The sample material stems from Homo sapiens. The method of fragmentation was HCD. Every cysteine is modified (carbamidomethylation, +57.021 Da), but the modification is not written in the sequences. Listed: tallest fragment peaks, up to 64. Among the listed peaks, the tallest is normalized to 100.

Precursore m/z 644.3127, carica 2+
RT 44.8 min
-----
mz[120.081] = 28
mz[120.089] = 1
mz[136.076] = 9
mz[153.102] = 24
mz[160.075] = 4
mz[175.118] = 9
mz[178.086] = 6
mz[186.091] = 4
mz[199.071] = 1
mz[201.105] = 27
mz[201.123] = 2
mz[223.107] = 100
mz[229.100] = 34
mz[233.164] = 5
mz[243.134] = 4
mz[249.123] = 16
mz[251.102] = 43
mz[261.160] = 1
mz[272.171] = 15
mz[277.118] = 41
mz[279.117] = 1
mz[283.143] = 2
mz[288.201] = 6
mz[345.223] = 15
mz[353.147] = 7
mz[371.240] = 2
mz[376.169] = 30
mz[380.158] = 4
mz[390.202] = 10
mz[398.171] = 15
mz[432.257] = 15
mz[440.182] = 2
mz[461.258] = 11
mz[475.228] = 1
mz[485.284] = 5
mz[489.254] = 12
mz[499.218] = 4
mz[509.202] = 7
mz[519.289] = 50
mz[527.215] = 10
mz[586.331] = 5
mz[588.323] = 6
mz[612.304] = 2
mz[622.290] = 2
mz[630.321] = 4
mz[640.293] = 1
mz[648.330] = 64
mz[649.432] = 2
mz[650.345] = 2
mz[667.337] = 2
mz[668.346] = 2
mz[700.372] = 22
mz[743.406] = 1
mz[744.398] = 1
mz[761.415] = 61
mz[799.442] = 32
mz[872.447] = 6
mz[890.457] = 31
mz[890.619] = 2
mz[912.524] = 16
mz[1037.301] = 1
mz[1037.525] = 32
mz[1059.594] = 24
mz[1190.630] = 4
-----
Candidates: {"SYFELESSGLR": "very high, 99%"}
Modified residues: none
Monoisotopic mass: 1286.6143 Da
Share of listed intensity explained: 65%
Protein: Protein kinase C-binding protein NELL1 (NELL1, Q92832)
Position in protein: 112-122
Taxon: Homo sapiens
Observed mass: 1286.611 Da
Order not shown by the fragments: S1-Y2
Explained peaks:
-----
mz[120.081] = 28 (imm. F)
mz[120.089] = 1 (?)
mz[136.076] = 9 (imm. Y)
mz[153.102] = 24 (?)
mz[160.075] = 4 (?)
mz[175.118] = 9 (y1+)
mz[178.086] = 6 (?)
mz[186.091] = 4 (?)
mz[199.071] = 1 (?)
mz[201.105] = 27 (?)
mz[201.123] = 2 (?)
mz[223.107] = 100 (a2+)
mz[229.100] = 34 (?)
mz[233.164] = 5 (?)
mz[243.134] = 4 (int EL)
mz[249.123] = 16 (int FE-CO)
mz[251.102] = 43 (b2+)
mz[261.160] = 1 (?)
mz[272.171] = 15 (?)
mz[277.118] = 41 (int FE)
mz[279.117] = 1 (?)
mz[283.143] = 2 (?)
mz[288.201] = 6 (y2+)
mz[345.223] = 15 (y3+)
mz[353.147] = 7 (?)
mz[371.240] = 2 (?)
mz[376.169] = 30 (?)
mz[380.158] = 4 (b3-H2O+)
mz[390.202] = 10 (int FEL)
mz[398.171] = 15 (b3+)
mz[432.257] = 15 (y4+)
mz[440.182] = 2 (int YFE)
mz[461.258] = 11 (?)
mz[475.228] = 1 (?)
mz[485.284] = 5 (?)
mz[489.254] = 12 (?)
mz[499.218] = 4 (a4+)
mz[509.202] = 7 (b4-H2O+)
mz[519.289] = 50 (y5+)
mz[527.215] = 10 (b4+)
mz[586.331] = 5 (?)
mz[588.323] = 6 (?)
mz[612.304] = 2 (a5+)
mz[622.290] = 2 (b5-H2O+)
mz[630.321] = 4 (y6-H2O+)
mz[640.293] = 1 (b5+)
mz[648.330] = 64 (y6+)
mz[649.432] = 2 (?)
mz[650.345] = 2 (?)
mz[667.337] = 2 (?)
mz[668.346] = 2 (?)
mz[700.372] = 22 (?)
mz[743.406] = 1 (y7-H2O+)
mz[744.398] = 1 (?)
mz[761.415] = 61 (y7+)
mz[799.442] = 32 (?)
mz[872.447] = 6 (y8-H2O+)
mz[890.457] = 31 (y8+)
mz[890.619] = 2 (?)
mz[912.524] = 16 (?)
mz[1037.301] = 1 (?)
mz[1037.525] = 32 (y9+)
mz[1059.594] = 24 (?)
mz[1190.630] = 4 (?)
-----